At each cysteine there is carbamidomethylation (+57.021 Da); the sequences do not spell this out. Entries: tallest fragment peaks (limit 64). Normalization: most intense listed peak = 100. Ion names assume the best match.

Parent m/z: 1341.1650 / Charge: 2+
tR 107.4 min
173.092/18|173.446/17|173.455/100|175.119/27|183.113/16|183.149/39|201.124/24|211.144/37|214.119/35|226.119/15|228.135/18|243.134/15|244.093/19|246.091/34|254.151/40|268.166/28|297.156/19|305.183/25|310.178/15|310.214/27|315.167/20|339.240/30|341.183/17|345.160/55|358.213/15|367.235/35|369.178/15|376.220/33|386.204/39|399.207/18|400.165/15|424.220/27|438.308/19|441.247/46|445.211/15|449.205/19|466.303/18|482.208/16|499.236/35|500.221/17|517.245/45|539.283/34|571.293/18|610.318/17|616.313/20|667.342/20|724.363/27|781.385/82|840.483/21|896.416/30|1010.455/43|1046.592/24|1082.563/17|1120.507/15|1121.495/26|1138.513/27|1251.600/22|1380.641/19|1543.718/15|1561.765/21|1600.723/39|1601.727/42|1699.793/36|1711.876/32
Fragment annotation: 305.183 = y3 +GTK; 376.220 = y4 +A; 539.283 = y5 +Y; 610.318 = y6 +A; 667.342 = y7 +G; 724.363 = y8 +G; 781.385 = y9 +G; 896.416 = y10 +D; 1010.455 = y11 +N; 1138.513 = y12 +Q; 1251.600 = y13 +I; 1380.641 = y14 +E; 1543.718 = y15 +Y; 1600.723 = y16 +G; 1699.793 = y17 +V; 173.092 = b2 +AT; 386.204 = b4 +VN; 517.245 = b5 +M; 616.313 = b6 +V; 358.213 = y4-H2O; 1120.507 = y12-H2O; 1121.495 = y12-NH3; 254.151 = b3-H2O; 369.178 = b4-NH3; 499.236 = b5-H2O; 500.221 = b5-NH3; 183.113 = int. TV-H2O; 183.149 = int. PL-CO; 201.124 = int. TV; 211.144 = int. PL; 214.119 = int. VN; 243.134 = int. EI; 246.091 = int. NM; 268.166 = int. GPL; 297.156 = int. TVN-H2O; 310.214 = int. PLV; 315.167 = int. TVN; 345.160 = int. VNM; 367.235 = int. VGPL; 449.205 = int. VGYE; 466.303 = int. PLVVG; 1601.727 = y16 13C
First choice: ATVNMVGPLVVGYEIQNDGGGAYAGTK
Probability: 99%
PTMs: none; Calculated monoisotopic mass: 2680.3167 Da; Matched intensity: 69%; Bond coverage: 19 of 26; Protein's organism: Fusobacterium nucleatum; Order not shown by the fragments: A1-T2, V3-N4, G7-V10, G25-K27

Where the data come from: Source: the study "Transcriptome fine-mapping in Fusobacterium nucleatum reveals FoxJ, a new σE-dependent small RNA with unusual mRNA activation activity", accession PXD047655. Source species: Fusobacterium nucleatum subsp. nucleatum ATCC 23726. Cleaved with trypsin. Which instrument and fragmentation? Orbitrap Fusion and HCD.